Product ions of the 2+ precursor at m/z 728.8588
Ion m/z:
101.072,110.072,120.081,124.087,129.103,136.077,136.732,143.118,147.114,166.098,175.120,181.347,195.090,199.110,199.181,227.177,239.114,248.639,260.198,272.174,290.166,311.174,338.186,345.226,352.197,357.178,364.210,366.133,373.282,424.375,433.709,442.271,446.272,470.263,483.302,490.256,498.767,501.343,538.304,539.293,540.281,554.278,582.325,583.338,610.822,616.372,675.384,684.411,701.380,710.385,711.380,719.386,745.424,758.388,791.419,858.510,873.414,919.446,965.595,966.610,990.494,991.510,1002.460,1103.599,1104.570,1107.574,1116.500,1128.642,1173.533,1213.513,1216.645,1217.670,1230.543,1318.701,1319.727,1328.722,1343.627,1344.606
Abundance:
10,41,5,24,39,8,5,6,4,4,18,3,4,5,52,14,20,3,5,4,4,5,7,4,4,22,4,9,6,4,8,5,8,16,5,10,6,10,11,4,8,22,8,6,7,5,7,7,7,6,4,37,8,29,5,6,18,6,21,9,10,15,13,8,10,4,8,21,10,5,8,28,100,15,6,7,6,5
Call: IIGGNEDGYSIYR
Confidence: 0.99
Formula: C64H97N17O22
Calculated monoisotopic mass: 1455.6994 Da
Matched intensity: 33%
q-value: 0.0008
Precursor neutral mass: 1455.703 Da
Peptide ends: one end was not made by the enzyme
What each peak is: imm Y 136.077, y1 175.120, a2 199.181, b2 227.177, y2 338.186, y4 538.304, y5 701.380, y6 758.388, y7 873.414, y8 1002.460, y9 1116.500, y10 1173.533, y11-NH3 1213.513, y11 1230.543, y12 1343.627

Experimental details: The sample derives from Desulfofundulus sp. TPOSR. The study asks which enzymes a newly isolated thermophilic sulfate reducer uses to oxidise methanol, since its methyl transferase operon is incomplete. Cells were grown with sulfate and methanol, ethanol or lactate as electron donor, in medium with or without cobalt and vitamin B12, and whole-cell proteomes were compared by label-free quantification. Sample details: strain: TPOSR (DSM 110707); genome: GCF_011393055.1; material: cells; treatment: lactate (20 mM) as electron donor; time: mid-exponential phase. Digested with trypsin. Recorded with HCD fragmentation (instrument: Orbitrap Exploris 480).